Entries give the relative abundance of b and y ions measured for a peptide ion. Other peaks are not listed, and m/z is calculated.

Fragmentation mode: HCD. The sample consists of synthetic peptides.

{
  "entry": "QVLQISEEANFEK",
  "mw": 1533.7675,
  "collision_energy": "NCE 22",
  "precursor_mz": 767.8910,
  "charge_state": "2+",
  "peakList": [
  {"mz": 147.113, "intensity": 0.069, "annotation": "y1"},
  {"mz": 228.134, "intensity": 0.483, "annotation": "b2"},
  {"mz": 276.155, "intensity": 0.086, "annotation": "y2"},
  {"mz": 341.218, "intensity": 0.333, "annotation": "b3"},
  {"mz": 423.224, "intensity": 0.087, "annotation": "y3"},
  {"mz": 469.277, "intensity": 0.248, "annotation": "b4"},
  {"mz": 477.214, "intensity": 0.007, "annotation": "y8²⁺"},
  {"mz": 533.756, "intensity": 0.005, "annotation": "y9²⁺"},
  {"mz": 537.267, "intensity": 0.103, "annotation": "y4"},
  {"mz": 582.361, "intensity": 0.255, "annotation": "b5"},
  {"mz": 597.786, "intensity": 0.124, "annotation": "y10²⁺"},
  {"mz": 608.304, "intensity": 0.123, "annotation": "y5"},
  {"mz": 654.328, "intensity": 0.191, "annotation": "y11²⁺"},
  {"mz": 669.393, "intensity": 0.036, "annotation": "b6"},
  {"mz": 703.862, "intensity": 0.010, "annotation": "y12²⁺"},
  {"mz": 737.346, "intensity": 0.162, "annotation": "y6"},
  {"mz": 798.436, "intensity": 0.020, "annotation": "b7"},
  {"mz": 866.389, "intensity": 0.176, "annotation": "y7"},
  {"mz": 927.478, "intensity": 0.026, "annotation": "b8"},
  {"mz": 953.421, "intensity": 1.000, "annotation": "y8"},
  {"mz": 998.515, "intensity": 0.028, "annotation": "b9"},
  {"mz": 1066.505, "intensity": 0.505, "annotation": "y9"},
  {"mz": 1112.558, "intensity": 0.015, "annotation": "b10"},
  {"mz": 1194.564, "intensity": 0.274, "annotation": "y10"},
  {"mz": 1259.627, "intensity": 0.015, "annotation": "b11"},
  {"mz": 1307.648, "intensity": 0.417, "annotation": "y11"},
  {"mz": 1388.669, "intensity": 0.016, "annotation": "b12"},
  {"mz": 1406.716, "intensity": 0.013, "annotation": "y12"}
]
}

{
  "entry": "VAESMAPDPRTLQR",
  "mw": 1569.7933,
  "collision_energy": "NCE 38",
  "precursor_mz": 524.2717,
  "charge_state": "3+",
  "peakList": [
  {"mz": 171.113, "intensity": 0.107, "annotation": "b2"},
  {"mz": 175.119, "intensity": 0.149, "annotation": "y1"},
  {"mz": 300.155, "intensity": 0.010, "annotation": "b3"},
  {"mz": 303.178, "intensity": 0.008, "annotation": "y2"},
  {"mz": 385.735, "intensity": 1.000, "annotation": "y6²⁺"},
  {"mz": 387.187, "intensity": 0.006, "annotation": "b4"},
  {"mz": 416.262, "intensity": 0.006, "annotation": "y3"},
  {"mz": 491.775, "intensity": 0.026, "annotation": "y8²⁺"},
  {"mz": 517.309, "intensity": 0.035, "annotation": "y4"},
  {"mz": 527.294, "intensity": 0.027, "annotation": "y9²⁺"},
  {"mz": 592.814, "intensity": 0.032, "annotation": "y10²⁺"},
  {"mz": 636.330, "intensity": 0.069, "annotation": "y11²⁺"},
  {"mz": 700.851, "intensity": 0.056, "annotation": "y12²⁺"},
  {"mz": 736.370, "intensity": 0.047, "annotation": "y13²⁺"},
  {"mz": 770.463, "intensity": 0.033, "annotation": "y6"},
  {"mz": 885.490, "intensity": 0.010, "annotation": "y7"}
]
}

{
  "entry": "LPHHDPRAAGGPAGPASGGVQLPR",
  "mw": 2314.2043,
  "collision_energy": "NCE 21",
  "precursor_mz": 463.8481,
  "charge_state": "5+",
  "peakList": [
  {"mz": 175.119, "intensity": 0.067, "annotation": "y1"},
  {"mz": 257.161, "intensity": 0.164, "annotation": "y4²⁺"},
  {"mz": 272.172, "intensity": 0.448, "annotation": "y2"},
  {"mz": 306.695, "intensity": 0.087, "annotation": "y5²⁺"},
  {"mz": 385.256, "intensity": 0.475, "annotation": "y3"},
  {"mz": 407.233, "intensity": 0.065, "annotation": "y8²⁺"},
  {"mz": 426.555, "intensity": 0.079, "annotation": "b13³⁺"},
  {"mz": 445.562, "intensity": 0.203, "annotation": "b14³⁺"},
  {"mz": 477.913, "intensity": 0.083, "annotation": "b15³⁺"},
  {"mz": 491.277, "intensity": 0.215, "annotation": "y10²⁺"},
  {"mz": 498.262, "intensity": 0.061, "annotation": "b9²⁺"},
  {"mz": 501.592, "intensity": 0.135, "annotation": "b16³⁺"},
  {"mz": 513.314, "intensity": 1.000, "annotation": "y4"},
  {"mz": 519.788, "intensity": 0.073, "annotation": "y11²⁺"},
  {"mz": 530.603, "intensity": 0.090, "annotation": "b17³⁺"},
  {"mz": 549.610, "intensity": 0.054, "annotation": "b18³⁺"},
  {"mz": 555.284, "intensity": 0.574, "annotation": "b11²⁺"},
  {"mz": 568.617, "intensity": 0.120, "annotation": "b19³⁺"},
  {"mz": 600.289, "intensity": 0.266, "annotation": "b5"},
  {"mz": 639.329, "intensity": 0.207, "annotation": "b13²⁺"},
  {"mz": 667.839, "intensity": 0.747, "annotation": "b14²⁺"},
  {"mz": 726.426, "intensity": 0.089, "annotation": "y7"},
  {"mz": 813.458, "intensity": 0.109, "annotation": "y8"},
  {"mz": 852.422, "intensity": 0.228, "annotation": "b19²⁺"}
]
}

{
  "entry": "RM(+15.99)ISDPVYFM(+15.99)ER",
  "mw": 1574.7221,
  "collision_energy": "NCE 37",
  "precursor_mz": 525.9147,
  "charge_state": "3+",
  "peakList": [
  {"mz": 175.119, "intensity": 0.182, "annotation": "y1"},
  {"mz": 252.634, "intensity": 0.015, "annotation": "b4²⁺"},
  {"mz": 299.636, "intensity": 0.019, "annotation": "y4²⁺"},
  {"mz": 304.162, "intensity": 0.062, "annotation": "y2"},
  {"mz": 310.147, "intensity": 0.019, "annotation": "b5²⁺"},
  {"mz": 358.673, "intensity": 0.029, "annotation": "b6²⁺"},
  {"mz": 381.168, "intensity": 0.018, "annotation": "y5²⁺"},
  {"mz": 417.228, "intensity": 0.062, "annotation": "b3"},
  {"mz": 451.197, "intensity": 0.127, "annotation": "y3"},
  {"mz": 504.260, "intensity": 0.046, "annotation": "b4"},
  {"mz": 580.258, "intensity": 0.006, "annotation": "y9²⁺"},
  {"mz": 598.265, "intensity": 0.262, "annotation": "y4"},
  {"mz": 619.287, "intensity": 1.000, "annotation": "b5"},
  {"mz": 716.340, "intensity": 0.255, "annotation": "b6"},
  {"mz": 761.329, "intensity": 0.418, "annotation": "y5"},
  {"mz": 815.408, "intensity": 0.110, "annotation": "b7"},
  {"mz": 860.397, "intensity": 0.030, "annotation": "y6"},
  {"mz": 957.450, "intensity": 0.005, "annotation": "y7"},
  {"mz": 978.471, "intensity": 0.006, "annotation": "b8"}
]
}

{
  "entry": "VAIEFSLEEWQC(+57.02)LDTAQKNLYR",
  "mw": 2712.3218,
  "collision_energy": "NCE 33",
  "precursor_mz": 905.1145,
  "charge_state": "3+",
  "peakList": [
  {"mz": 171.113, "intensity": 0.564, "annotation": "b2"},
  {"mz": 175.119, "intensity": 0.369, "annotation": "y1"},
  {"mz": 284.197, "intensity": 0.311, "annotation": "b3"},
  {"mz": 338.182, "intensity": 0.237, "annotation": "y2"},
  {"mz": 413.239, "intensity": 0.165, "annotation": "b4"},
  {"mz": 451.266, "intensity": 0.303, "annotation": "y3"},
  {"mz": 565.309, "intensity": 0.634, "annotation": "y4"},
  {"mz": 691.348, "intensity": 0.304, "annotation": "y11²⁺"},
  {"mz": 693.404, "intensity": 0.429, "annotation": "y5"},
  {"mz": 755.378, "intensity": 0.215, "annotation": "y12²⁺"},
  {"mz": 821.463, "intensity": 0.401, "annotation": "y6"},
  {"mz": 848.417, "intensity": 0.806, "annotation": "y13²⁺"},
  {"mz": 892.500, "intensity": 0.470, "annotation": "y7"},
  {"mz": 912.939, "intensity": 0.598, "annotation": "y14²⁺"},
  {"mz": 977.460, "intensity": 0.760, "annotation": "y15²⁺"},
  {"mz": 993.548, "intensity": 0.821, "annotation": "y8"},
  {"mz": 1034.002, "intensity": 0.546, "annotation": "y16²⁺"},
  {"mz": 1077.518, "intensity": 0.890, "annotation": "y17²⁺"},
  {"mz": 1108.575, "intensity": 0.804, "annotation": "y9"},
  {"mz": 1151.052, "intensity": 0.619, "annotation": "y18²⁺"},
  {"mz": 1215.573, "intensity": 0.376, "annotation": "y19²⁺"},
  {"mz": 1221.659, "intensity": 0.629, "annotation": "y10"},
  {"mz": 1381.689, "intensity": 1.000, "annotation": "y11"},
  {"mz": 1509.748, "intensity": 0.486, "annotation": "y12"},
  {"mz": 1695.827, "intensity": 0.175, "annotation": "y13"},
  {"mz": 1824.870, "intensity": 0.081, "annotation": "y14"}
]
}

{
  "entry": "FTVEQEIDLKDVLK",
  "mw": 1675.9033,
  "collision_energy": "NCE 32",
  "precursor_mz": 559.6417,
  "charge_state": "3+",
  "peakList": [
  {"mz": 147.113, "intensity": 0.872, "annotation": "y1"},
  {"mz": 249.123, "intensity": 0.896, "annotation": "b2"},
  {"mz": 260.197, "intensity": 0.561, "annotation": "y2"},
  {"mz": 348.192, "intensity": 0.059, "annotation": "b3"},
  {"mz": 358.239, "intensity": 0.248, "annotation": "y6²⁺"},
  {"mz": 359.265, "intensity": 0.376, "annotation": "y3"},
  {"mz": 415.753, "intensity": 0.048, "annotation": "y7²⁺"},
  {"mz": 472.295, "intensity": 0.142, "annotation": "y8²⁺"},
  {"mz": 474.292, "intensity": 0.351, "annotation": "y4"},
  {"mz": 477.234, "intensity": 0.046, "annotation": "b4"},
  {"mz": 536.816, "intensity": 0.117, "annotation": "y9²⁺"},
  {"mz": 600.845, "intensity": 0.388, "annotation": "y10²⁺"},
  {"mz": 602.387, "intensity": 0.295, "annotation": "y5"},
  {"mz": 605.293, "intensity": 0.044, "annotation": "b5"},
  {"mz": 665.367, "intensity": 0.799, "annotation": "y11²⁺"},
  {"mz": 714.901, "intensity": 1.000, "annotation": "y12²⁺"},
  {"mz": 734.336, "intensity": 0.039, "annotation": "b6"},
  {"mz": 765.425, "intensity": 0.501, "annotation": "y13²⁺"},
  {"mz": 830.498, "intensity": 0.657, "annotation": "y7"},
  {"mz": 943.582, "intensity": 0.412, "annotation": "y8"},
  {"mz": 962.447, "intensity": 0.026, "annotation": "b8"},
  {"mz": 1072.625, "intensity": 0.396, "annotation": "y9"},
  {"mz": 1200.683, "intensity": 0.175, "annotation": "y10"},
  {"mz": 1329.726, "intensity": 0.124, "annotation": "y11"}
]
}

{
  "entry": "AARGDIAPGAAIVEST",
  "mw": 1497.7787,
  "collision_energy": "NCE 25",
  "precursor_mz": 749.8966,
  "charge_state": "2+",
  "peakList": [
  {"mz": 120.066, "intensity": 0.042, "annotation": "y1"},
  {"mz": 207.098, "intensity": 0.184, "annotation": "y2"},
  {"mz": 299.183, "intensity": 0.014, "annotation": "b3"},
  {"mz": 336.140, "intensity": 0.143, "annotation": "y3"},
  {"mz": 356.204, "intensity": 0.004, "annotation": "b4"},
  {"mz": 376.706, "intensity": 0.004, "annotation": "b8²⁺"},
  {"mz": 405.217, "intensity": 0.016, "annotation": "b9²⁺"},
  {"mz": 435.209, "intensity": 0.133, "annotation": "y4"},
  {"mz": 440.735, "intensity": 0.241, "annotation": "b10²⁺"},
  {"mz": 471.231, "intensity": 0.051, "annotation": "b5"},
  {"mz": 476.254, "intensity": 1.000, "annotation": "b11²⁺"},
  {"mz": 532.796, "intensity": 0.911, "annotation": "b12²⁺"},
  {"mz": 548.293, "intensity": 0.047, "annotation": "y5"},
  {"mz": 582.330, "intensity": 0.540, "annotation": "b13²⁺"},
  {"mz": 584.315, "intensity": 0.160, "annotation": "b6"},
  {"mz": 619.330, "intensity": 0.031, "annotation": "y6"},
  {"mz": 646.852, "intensity": 0.360, "annotation": "b14²⁺"},
  {"mz": 655.352, "intensity": 0.888, "annotation": "b7"},
  {"mz": 690.367, "intensity": 0.153, "annotation": "y7"},
  {"mz": 690.367, "intensity": 0.153, "annotation": "b15²⁺"},
  {"mz": 747.388, "intensity": 0.006, "annotation": "y8"},
  {"mz": 752.405, "intensity": 0.020, "annotation": "b8"},
  {"mz": 809.426, "intensity": 0.032, "annotation": "b9"},
  {"mz": 844.441, "intensity": 0.347, "annotation": "y9"},
  {"mz": 880.464, "intensity": 0.154, "annotation": "b10"},
  {"mz": 915.478, "intensity": 0.059, "annotation": "y10"},
  {"mz": 951.501, "intensity": 0.533, "annotation": "b11"},
  {"mz": 1064.585, "intensity": 0.521, "annotation": "b12"},
  {"mz": 1163.653, "intensity": 0.298, "annotation": "b13"},
  {"mz": 1292.696, "intensity": 0.138, "annotation": "b14"},
  {"mz": 1379.728, "intensity": 0.004, "annotation": "b15"}
]
}

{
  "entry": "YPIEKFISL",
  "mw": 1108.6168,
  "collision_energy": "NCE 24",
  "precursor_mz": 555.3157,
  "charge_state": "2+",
  "peakList": [
  {"mz": 132.102, "intensity": 0.049, "annotation": "y1"},
  {"mz": 219.134, "intensity": 0.231, "annotation": "y2"},
  {"mz": 261.123, "intensity": 0.144, "annotation": "b2"},
  {"mz": 332.218, "intensity": 0.011, "annotation": "y3"},
  {"mz": 374.207, "intensity": 0.039, "annotation": "b3"},
  {"mz": 425.258, "intensity": 0.050, "annotation": "y7²⁺"},
  {"mz": 446.252, "intensity": 0.030, "annotation": "b7²⁺"},
  {"mz": 473.784, "intensity": 1.000, "annotation": "y8²⁺"},
  {"mz": 479.286, "intensity": 0.007, "annotation": "y4"},
  {"mz": 489.768, "intensity": 0.075, "annotation": "b8²⁺"},
  {"mz": 503.250, "intensity": 0.025, "annotation": "b4"},
  {"mz": 607.381, "intensity": 0.042, "annotation": "y5"},
  {"mz": 736.424, "intensity": 0.128, "annotation": "y6"},
  {"mz": 778.413, "intensity": 0.038, "annotation": "b6"},
  {"mz": 849.508, "intensity": 0.243, "annotation": "y7"},
  {"mz": 891.497, "intensity": 0.170, "annotation": "b7"},
  {"mz": 946.561, "intensity": 0.092, "annotation": "y8"},
  {"mz": 978.529, "intensity": 0.041, "annotation": "b8"}
]
}

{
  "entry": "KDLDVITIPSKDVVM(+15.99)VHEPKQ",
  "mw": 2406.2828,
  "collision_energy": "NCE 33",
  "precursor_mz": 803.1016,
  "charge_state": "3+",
  "peakList": [
  {"mz": 147.076, "intensity": 1.000, "annotation": "y1"},
  {"mz": 244.129, "intensity": 0.436, "annotation": "b2"},
  {"mz": 275.171, "intensity": 0.315, "annotation": "y2"},
  {"mz": 357.213, "intensity": 0.294, "annotation": "b3"},
  {"mz": 372.224, "intensity": 0.532, "annotation": "y3"},
  {"mz": 472.240, "intensity": 0.229, "annotation": "b4"},
  {"mz": 492.253, "intensity": 0.041, "annotation": "y8²⁺"},
  {"mz": 571.309, "intensity": 0.283, "annotation": "b5"},
  {"mz": 638.326, "intensity": 0.156, "annotation": "y5"},
  {"mz": 684.393, "intensity": 0.132, "annotation": "b6"},
  {"mz": 737.394, "intensity": 0.059, "annotation": "y6"},
  {"mz": 755.390, "intensity": 0.058, "annotation": "y13²⁺"},
  {"mz": 785.440, "intensity": 0.140, "annotation": "b7"}
]
}

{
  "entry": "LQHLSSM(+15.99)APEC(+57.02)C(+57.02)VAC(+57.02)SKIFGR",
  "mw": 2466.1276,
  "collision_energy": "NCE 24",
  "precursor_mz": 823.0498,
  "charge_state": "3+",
  "peakList": [
  {"mz": 175.119, "intensity": 0.124, "annotation": "y1"},
  {"mz": 242.150, "intensity": 0.135, "annotation": "b2"},
  {"mz": 379.209, "intensity": 0.471, "annotation": "y3"},
  {"mz": 434.229, "intensity": 0.132, "annotation": "y7²⁺"},
  {"mz": 469.747, "intensity": 0.117, "annotation": "y8²⁺"},
  {"mz": 492.293, "intensity": 0.405, "annotation": "y4"},
  {"mz": 579.325, "intensity": 0.209, "annotation": "b5"},
  {"mz": 599.297, "intensity": 0.141, "annotation": "y10²⁺"},
  {"mz": 679.312, "intensity": 0.114, "annotation": "y11²⁺"},
  {"mz": 792.360, "intensity": 0.684, "annotation": "y13²⁺"},
  {"mz": 813.392, "intensity": 0.764, "annotation": "b7"},
  {"mz": 827.879, "intensity": 0.270, "annotation": "y14²⁺"},
  {"mz": 867.451, "intensity": 0.225, "annotation": "y7"},
  {"mz": 884.429, "intensity": 0.225, "annotation": "b8"},
  {"mz": 901.396, "intensity": 0.229, "annotation": "y15²⁺"},
  {"mz": 938.488, "intensity": 0.137, "annotation": "y8"},
  {"mz": 944.912, "intensity": 0.236, "annotation": "y16²⁺"},
  {"mz": 988.428, "intensity": 1.000, "annotation": "y17²⁺"},
  {"mz": 1037.556, "intensity": 0.173, "annotation": "y9"},
  {"mz": 1044.970, "intensity": 0.766, "annotation": "y18²⁺"},
  {"mz": 1113.500, "intensity": 0.502, "annotation": "y19²⁺"},
  {"mz": 1197.587, "intensity": 0.111, "annotation": "y10"}
]
}

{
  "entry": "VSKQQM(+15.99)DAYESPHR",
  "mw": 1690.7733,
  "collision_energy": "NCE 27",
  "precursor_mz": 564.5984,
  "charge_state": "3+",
  "peakList": [
  {"mz": 175.119, "intensity": 0.127, "annotation": "y1"},
  {"mz": 187.108, "intensity": 0.118, "annotation": "b2"},
  {"mz": 205.119, "intensity": 0.077, "annotation": "y3²⁺"},
  {"mz": 248.635, "intensity": 0.139, "annotation": "y4²⁺"},
  {"mz": 312.178, "intensity": 0.036, "annotation": "y2"},
  {"mz": 313.156, "intensity": 0.045, "annotation": "y5²⁺"},
  {"mz": 359.681, "intensity": 0.025, "annotation": "b6²⁺"},
  {"mz": 394.688, "intensity": 0.192, "annotation": "y6²⁺"},
  {"mz": 409.231, "intensity": 0.449, "annotation": "y3"},
  {"mz": 417.195, "intensity": 0.256, "annotation": "b7²⁺"},
  {"mz": 430.206, "intensity": 0.142, "annotation": "y7²⁺"},
  {"mz": 443.261, "intensity": 0.031, "annotation": "b4"},
  {"mz": 452.713, "intensity": 0.223, "annotation": "b8²⁺"},
  {"mz": 496.263, "intensity": 0.765, "annotation": "y4"},
  {"mz": 534.245, "intensity": 0.162, "annotation": "b9²⁺"},
  {"mz": 561.238, "intensity": 0.037, "annotation": "y9²⁺"},
  {"mz": 571.320, "intensity": 0.039, "annotation": "b5"},
  {"mz": 598.766, "intensity": 0.156, "annotation": "b10²⁺"},
  {"mz": 625.305, "intensity": 1.000, "annotation": "y5"},
  {"mz": 642.282, "intensity": 0.043, "annotation": "b11²⁺"},
  {"mz": 689.296, "intensity": 0.078, "annotation": "y11²⁺"},
  {"mz": 753.344, "intensity": 0.486, "annotation": "y12²⁺"},
  {"mz": 759.338, "intensity": 0.045, "annotation": "b13²⁺"},
  {"mz": 788.369, "intensity": 0.824, "annotation": "y6"},
  {"mz": 796.860, "intensity": 0.940, "annotation": "y13²⁺"},
  {"mz": 833.382, "intensity": 0.117, "annotation": "b7"},
  {"mz": 859.406, "intensity": 0.177, "annotation": "y7"},
  {"mz": 904.419, "intensity": 0.256, "annotation": "b8"},
  {"mz": 974.433, "intensity": 0.111, "annotation": "y8"},
  {"mz": 1067.483, "intensity": 0.042, "annotation": "b9"}
]
}

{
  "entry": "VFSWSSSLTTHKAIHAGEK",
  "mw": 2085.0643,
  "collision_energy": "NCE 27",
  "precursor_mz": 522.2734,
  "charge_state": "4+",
  "peakList": [
  {"mz": 147.113, "intensity": 0.036, "annotation": "y1"},
  {"mz": 247.144, "intensity": 0.174, "annotation": "b2"},
  {"mz": 333.177, "intensity": 0.013, "annotation": "y3"},
  {"mz": 334.176, "intensity": 0.033, "annotation": "b3"},
  {"mz": 404.214, "intensity": 0.033, "annotation": "y4"},
  {"mz": 427.248, "intensity": 0.029, "annotation": "y8²⁺"},
  {"mz": 464.925, "intensity": 0.017, "annotation": "y13³⁺"},
  {"mz": 493.935, "intensity": 0.030, "annotation": "y14³⁺"},
  {"mz": 495.778, "intensity": 0.015, "annotation": "y9²⁺"},
  {"mz": 522.946, "intensity": 0.101, "annotation": "y15³⁺"},
  {"mz": 541.273, "intensity": 0.026, "annotation": "y5"},
  {"mz": 546.301, "intensity": 0.046, "annotation": "y10²⁺"},
  {"mz": 584.972, "intensity": 0.088, "annotation": "y16³⁺"},
  {"mz": 585.306, "intensity": 0.082, "annotation": "b16³⁺"},
  {"mz": 596.825, "intensity": 0.086, "annotation": "y11²⁺"},
  {"mz": 613.983, "intensity": 0.191, "annotation": "y17³⁺"},
  {"mz": 617.299, "intensity": 0.041, "annotation": "b11²⁺"},
  {"mz": 653.367, "intensity": 0.067, "annotation": "y12²⁺"},
  {"mz": 663.006, "intensity": 0.067, "annotation": "y18³⁺"},
  {"mz": 696.883, "intensity": 0.132, "annotation": "y13²⁺"},
  {"mz": 725.394, "intensity": 0.044, "annotation": "y7"},
  {"mz": 740.399, "intensity": 0.221, "annotation": "y14²⁺"},
  {"mz": 783.915, "intensity": 1.000, "annotation": "y15²⁺"},
  {"mz": 853.489, "intensity": 0.042, "annotation": "y8"},
  {"mz": 876.955, "intensity": 0.103, "annotation": "y16²⁺"},
  {"mz": 877.455, "intensity": 0.084, "annotation": "b16²⁺"},
  {"mz": 920.471, "intensity": 0.045, "annotation": "y17²⁺"},
  {"mz": 990.548, "intensity": 0.014, "annotation": "y9"},
  {"mz": 1192.643, "intensity": 0.014, "annotation": "y11"}
]
}